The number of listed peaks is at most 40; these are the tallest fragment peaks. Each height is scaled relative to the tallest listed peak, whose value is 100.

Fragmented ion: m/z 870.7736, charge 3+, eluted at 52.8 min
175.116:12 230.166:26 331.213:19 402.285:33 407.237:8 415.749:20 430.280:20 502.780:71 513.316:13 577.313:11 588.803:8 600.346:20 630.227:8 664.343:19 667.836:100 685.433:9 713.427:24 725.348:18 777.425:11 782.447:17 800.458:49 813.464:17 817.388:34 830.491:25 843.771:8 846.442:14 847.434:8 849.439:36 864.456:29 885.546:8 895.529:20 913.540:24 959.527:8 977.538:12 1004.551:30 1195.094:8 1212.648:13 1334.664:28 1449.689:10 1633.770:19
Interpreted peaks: 667.836: y12++, 502.780: y8++, 800.458: b6-CH4SO, 849.439: prec-CH4SO+++, 817.388: y15++, 402.285: a2, 1004.551: y8, 864.456: b6, 1334.664: y12, 230.166: cleaved tag, 830.491: y6, 713.427: b5-CH4SO, 913.540: b7-CH4SO, 430.280: b2, 415.749: y6++, 600.346: b4-CH4SO, 331.213: b1, 664.343: b4, 1633.770: y15, 725.348: y13++, 813.464: y6-NH3, 846.442: b6-H2O, 513.316: b3-CH4SO, 1212.648: b10-CH4SO, 175.116: y1, 977.538: b7, 777.425: b5, 577.313: b3, 1449.689: y13, 588.803: y10++, 959.527: b7-H2O, 407.237: y6-NH3++
Putative IDs:
1. (tmt)-TVM(ox)SLSLPSDGTGDSSPGSGK(tmt)R (near certain)
Explained intensity: 90% | Cleavages seen: 13 of 21 | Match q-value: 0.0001

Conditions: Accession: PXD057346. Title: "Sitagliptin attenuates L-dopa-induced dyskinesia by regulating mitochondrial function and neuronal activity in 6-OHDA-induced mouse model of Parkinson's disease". Sample origin: Mus musculus. Experimental condition: run type: fraction series; material: striatum; mixed conditions: vehicle + L-dopa and sitagliptin + L-dopa; fraction: fraction 01. For digestion, trypsin was used. Instrument used: Orbitrap Exploris 240. Fragmentation used: HCD.